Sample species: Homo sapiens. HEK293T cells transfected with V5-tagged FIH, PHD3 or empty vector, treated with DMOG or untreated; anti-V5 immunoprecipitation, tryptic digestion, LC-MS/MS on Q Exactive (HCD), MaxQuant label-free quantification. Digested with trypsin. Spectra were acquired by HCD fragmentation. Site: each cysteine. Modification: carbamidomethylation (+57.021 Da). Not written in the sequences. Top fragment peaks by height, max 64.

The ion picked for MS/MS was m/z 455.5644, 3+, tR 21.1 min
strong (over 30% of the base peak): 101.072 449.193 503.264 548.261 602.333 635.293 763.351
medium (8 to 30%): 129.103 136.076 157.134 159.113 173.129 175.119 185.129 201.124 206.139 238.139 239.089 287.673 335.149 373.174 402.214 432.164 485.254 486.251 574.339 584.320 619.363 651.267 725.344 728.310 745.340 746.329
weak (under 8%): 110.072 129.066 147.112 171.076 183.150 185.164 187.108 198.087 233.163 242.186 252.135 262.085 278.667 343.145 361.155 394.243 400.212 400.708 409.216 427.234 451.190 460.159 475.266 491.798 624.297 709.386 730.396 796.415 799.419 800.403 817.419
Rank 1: KLCTVQSVNCR (99%)
Mods: only the fixed ones; Formula: C54H97N19O18S2; Theoretical neutral mass: 1363.6700 Da; Mass error: +1.0 ppm; Explained intensity: 71%; Protein match: Poly [ADP-ribose] polymerase tankyrase-2 (TNKS2, Q9H2K2); Position in protein: 510-520; Measured neutral mass: 1363.671 Da
Assignments:
101.072: imm. Q
159.113: internal SV-CO
173.129: internal TV-CO
175.119: y1
187.108: internal SV
201.124: internal TV
242.186: b2
252.135: b4^2+
262.085: internal CT
335.149: y2
343.145: internal CTV-H2O
361.155: internal CTV
373.174: y6-H2O^2+
400.212: b7-H2O^2+
402.214: b3
409.216: b7^2+
432.164: y3-NH3
449.193: y3
475.266: a4
485.254: b4-H2O
503.264: b4
548.261: y4
574.339: a5
584.320: b5-H2O
602.333: b5
635.293: y5
730.396: b6
745.340: y6-H2O
746.329: y6-NH3
763.351: y6
799.419: b7-H2O
800.403: b7-NH3
817.419: b7